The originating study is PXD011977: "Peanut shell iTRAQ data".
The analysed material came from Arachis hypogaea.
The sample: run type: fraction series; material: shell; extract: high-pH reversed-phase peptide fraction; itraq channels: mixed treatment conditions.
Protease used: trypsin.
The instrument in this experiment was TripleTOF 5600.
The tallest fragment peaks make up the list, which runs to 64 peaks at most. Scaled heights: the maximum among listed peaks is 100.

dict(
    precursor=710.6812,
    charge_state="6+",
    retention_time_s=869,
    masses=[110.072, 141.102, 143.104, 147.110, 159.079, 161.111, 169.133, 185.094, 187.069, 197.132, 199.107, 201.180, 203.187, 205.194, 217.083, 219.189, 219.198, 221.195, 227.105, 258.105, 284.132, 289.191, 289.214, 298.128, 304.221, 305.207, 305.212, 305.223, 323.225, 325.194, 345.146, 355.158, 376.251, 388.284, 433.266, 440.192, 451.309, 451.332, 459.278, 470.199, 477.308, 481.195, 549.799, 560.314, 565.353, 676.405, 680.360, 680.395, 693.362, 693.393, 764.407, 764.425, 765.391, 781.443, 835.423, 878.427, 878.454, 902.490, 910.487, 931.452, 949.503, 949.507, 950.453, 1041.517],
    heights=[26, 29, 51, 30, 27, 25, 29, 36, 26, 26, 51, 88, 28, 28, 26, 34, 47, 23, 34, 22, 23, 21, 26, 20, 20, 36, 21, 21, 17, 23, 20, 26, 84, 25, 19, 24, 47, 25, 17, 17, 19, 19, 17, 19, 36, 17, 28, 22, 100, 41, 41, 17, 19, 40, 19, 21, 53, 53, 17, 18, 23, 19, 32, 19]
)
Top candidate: [iTRAQ8plex]-ATTDANATTGADAAGENGVPEAGDK[iTRAQ8plex]PVQMETDNK[iTRAQ8plex]
Assignment confidence: 0.90
Runners-up: none found
Modified residues: an iTRAQ 8-plex tag on the N-terminus, an iTRAQ 8-plex tag on K25 and an iTRAQ 8-plex tag on K34; Calculated monoisotopic mass: 4258.1064 Da; Error: -14.7 ppm; Intensity explained: 27%; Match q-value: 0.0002; Organism: Arachis hypogaea
Ions assigned:
* 305.21 = tag ion
* 376.25 = b1
* 459.28 = b2-H2O
* 565.35 = y2
* 680.40 = y3
* 693.36 = b4
* 764.41 = b5
* 781.44 = y4
* 878.45 = b6
* 902.49 = internal PEAGDK[iTRAQ8plex]
* 910.49 = y5
* 949.50 = b7
* 1041.52 = y6